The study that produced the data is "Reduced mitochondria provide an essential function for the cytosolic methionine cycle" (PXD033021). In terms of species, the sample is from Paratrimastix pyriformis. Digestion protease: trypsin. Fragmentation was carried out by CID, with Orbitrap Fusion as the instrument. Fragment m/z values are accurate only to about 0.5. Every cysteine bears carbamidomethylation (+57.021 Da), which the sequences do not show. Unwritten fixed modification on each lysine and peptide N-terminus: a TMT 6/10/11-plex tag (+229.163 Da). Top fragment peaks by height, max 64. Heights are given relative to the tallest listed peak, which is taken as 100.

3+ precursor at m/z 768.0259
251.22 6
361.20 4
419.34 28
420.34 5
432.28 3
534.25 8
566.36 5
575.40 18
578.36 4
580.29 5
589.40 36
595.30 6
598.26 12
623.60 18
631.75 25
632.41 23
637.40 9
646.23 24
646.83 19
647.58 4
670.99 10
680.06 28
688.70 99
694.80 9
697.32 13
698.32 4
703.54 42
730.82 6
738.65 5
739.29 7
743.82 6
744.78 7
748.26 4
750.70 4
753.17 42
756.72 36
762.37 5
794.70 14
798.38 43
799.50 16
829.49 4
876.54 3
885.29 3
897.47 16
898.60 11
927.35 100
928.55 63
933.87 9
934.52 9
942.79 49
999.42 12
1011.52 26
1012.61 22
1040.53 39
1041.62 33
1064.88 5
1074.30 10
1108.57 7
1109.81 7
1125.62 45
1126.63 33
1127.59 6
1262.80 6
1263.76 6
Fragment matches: 419.34 (y3), 534.25 (y4), 697.32 (y5), 798.38 (y6), 897.47 (y7), 1011.52 (y8), 1125.62 (y9), 631.75 (y10^2), 688.70 (y11^2), 361.20 (b1), 432.28 (b2), 595.30 (b3), 927.35 (b6), 1040.53 (b7), 589.40 (b8^2), 646.23 (b9^2), 703.54 (b10^2), 753.17 (b11^2), 942.79 (b14^2), 999.42 (b15^2), 1108.57 (y9-NH3), 580.29 (b8-H2O^2), 637.40 (b9-H2O^2), 743.82 (b11-H2O^2), 694.80 (b10-NH3^2 or b10-H2O^2), 420.34 (y3 13C), 698.32 (y5 13C), 799.50 (y6 13C), 898.60 (y7 13C), 1126.63 (y9 13C)
Candidate: MAYCGDLHNNVTYDLMR
Certainty: near certain, 99%
Chemical formula: C95[13C]4H153N26[15N]O30S3
Precursor mass error: +0.7 ppm
Explained intensity: 65%
Protein match: ornithine carbamoyltransferase (PAPYR_1385, A0ABQ8UXT3)
Location: 151-167
Organism: Paratrimastix pyriformis
Observed mass: 2301.056 Da
Order not fixed by the main ion series: C4-D6, M16-R17